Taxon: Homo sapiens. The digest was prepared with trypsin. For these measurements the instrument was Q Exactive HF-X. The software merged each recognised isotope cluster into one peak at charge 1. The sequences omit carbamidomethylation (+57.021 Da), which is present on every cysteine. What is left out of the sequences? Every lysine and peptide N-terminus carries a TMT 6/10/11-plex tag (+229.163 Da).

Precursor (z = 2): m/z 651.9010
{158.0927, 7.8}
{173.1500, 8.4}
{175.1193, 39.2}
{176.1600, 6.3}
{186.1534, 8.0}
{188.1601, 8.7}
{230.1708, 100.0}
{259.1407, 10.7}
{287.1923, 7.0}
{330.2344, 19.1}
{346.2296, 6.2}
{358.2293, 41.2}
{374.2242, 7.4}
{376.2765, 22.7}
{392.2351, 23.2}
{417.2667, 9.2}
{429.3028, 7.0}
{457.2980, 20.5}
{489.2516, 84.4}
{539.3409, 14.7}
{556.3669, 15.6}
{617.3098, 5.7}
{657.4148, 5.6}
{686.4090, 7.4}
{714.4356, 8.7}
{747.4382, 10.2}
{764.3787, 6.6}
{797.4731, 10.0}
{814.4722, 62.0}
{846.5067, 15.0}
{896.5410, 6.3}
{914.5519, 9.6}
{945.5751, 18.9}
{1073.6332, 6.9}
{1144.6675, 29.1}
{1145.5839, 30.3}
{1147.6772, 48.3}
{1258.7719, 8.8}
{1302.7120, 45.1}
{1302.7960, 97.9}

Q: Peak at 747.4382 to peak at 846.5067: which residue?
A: The spacing of 99.0685 matches valine (V), whose residue mass is 99.0684.

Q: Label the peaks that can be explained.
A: 175.1193 -> y1 +R | 747.4382 -> y7 | 374.2242 -> y7(2+) | 846.5067 -> y8 +V | 945.5751 -> y9 +V | 358.2293 -> b1 +Q | 457.2980 -> b2 +V | 556.3669 -> b3 +V | 657.4148 -> b4 +T | 714.4356 -> b5 +G | 914.5519 -> b7 +TV | 158.0927 -> y1-NH3 | 259.1407 -> y2-NH3 | 539.3409 -> b3-NH3 | 797.4731 -> b6-H2O | 896.5410 -> b7-H2O | 330.2344 -> a1 | 429.3028 -> a2 | 1302.7960 -> p | 230.1708 -> whole tag

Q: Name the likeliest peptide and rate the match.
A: {"QVVTGTVLTR": "99%"}